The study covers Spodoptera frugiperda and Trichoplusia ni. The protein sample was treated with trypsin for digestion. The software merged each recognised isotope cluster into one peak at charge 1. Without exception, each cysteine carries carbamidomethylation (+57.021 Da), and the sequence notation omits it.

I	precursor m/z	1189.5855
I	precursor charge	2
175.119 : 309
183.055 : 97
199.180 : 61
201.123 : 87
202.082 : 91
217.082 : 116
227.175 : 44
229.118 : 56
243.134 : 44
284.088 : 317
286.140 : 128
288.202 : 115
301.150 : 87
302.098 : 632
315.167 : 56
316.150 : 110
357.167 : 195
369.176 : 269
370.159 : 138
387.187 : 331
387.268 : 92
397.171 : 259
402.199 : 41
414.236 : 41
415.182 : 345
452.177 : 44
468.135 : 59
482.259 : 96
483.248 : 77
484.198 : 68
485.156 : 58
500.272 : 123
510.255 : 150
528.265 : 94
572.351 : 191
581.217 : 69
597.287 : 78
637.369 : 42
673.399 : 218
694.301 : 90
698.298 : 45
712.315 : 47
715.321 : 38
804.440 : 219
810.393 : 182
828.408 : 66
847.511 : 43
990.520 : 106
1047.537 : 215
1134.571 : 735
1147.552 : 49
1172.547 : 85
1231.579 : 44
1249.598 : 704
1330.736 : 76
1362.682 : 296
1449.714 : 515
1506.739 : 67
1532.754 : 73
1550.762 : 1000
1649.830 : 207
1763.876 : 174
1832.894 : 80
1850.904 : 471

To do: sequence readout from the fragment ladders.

In neutral form, the 2+ precursor at m/z 1189.5855 has a mass of 2377.156 Da.

y fragments, read from the C-terminus, starting with one water and one proton (19.018):
y1 175.119: +156.101 = R
y2 288.202: +113.083 = L/I
y3 387.268: +99.066 = V
y5 572.351: +185.083 = maybe A + N, or G + Q; order not shown
y6 673.399: +101.048 = T
y7 804.440: +131.041 = M
y8 990.520: +186.080 = W
y9 1047.537: +57.017 = G
y10 1134.571: +87.034 = S
y11 1249.598: +115.027 = D
y12 1362.682: +113.084 = L/I
y13 1449.714: +87.032 = S
y14 1550.762: +101.048 = T
y15 1649.830: +99.068 = V
y16 1763.876: +114.046 = N
y17 1850.904: +87.028 = S
The whole peptide (MH+) lies 527.26 above the last y ion, matching a gap (residues unknown)

b series, N-terminal end first, starting from the mass of a proton (1.007):
b(n) 302.098: +301.091 = maybe D + W; order not shown
b(n) 415.182: +113.084 = L/I
b(n) 528.265: +113.083 = L/I
b(n) 828.408: +300.143 = a gap (residues unknown)

Together the steps give (301.091 Da)LLSNVTSLDSGWMT(185.083 Da)VLR, with each open stretch written as its mass. Leu and Ile weigh the same, so both are written L.

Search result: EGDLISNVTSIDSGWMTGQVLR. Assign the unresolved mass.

Gap 301.091 -> EGD (301.091)
Gap 185.083 -> GQ (185.080)
The whole peptide comes to 2377.158 Da, against 2377.156 measured.

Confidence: 99%
Peak labels:
mz,ion
175.119,y1+
288.202,y2+
387.268,y3+
572.351,y5+
673.399,y6+
804.440,y7+
990.520,y8+
1047.537,y9+
1134.571,y10+
1249.598,y11+
1362.682,y12+
1449.714,y13+
1550.762,y14+
1649.830,y15+
1763.876,y16+
1850.904,y17+
302.098,b3+
415.182,b4+
528.265,b5+
828.408,b8+
1231.579,y11-H2O+
1532.754,y14-H2O+
1832.894,y17-H2O+
284.088,b3-H2O+
397.171,b4-H2O+
510.255,b5-H2O+
597.287,b6-H2O+
712.315,b7-NH3+
810.393,b8-H2O+
387.187,a4+
500.272,a5+
199.180,int LI-CO
201.123,int IS
202.082,int SN
227.175,int LI
229.118,int DL
286.140,int GDL
301.150,int SNV
315.167,int ISN
316.150,int SID
402.199,int SNVT
414.236,int ISNV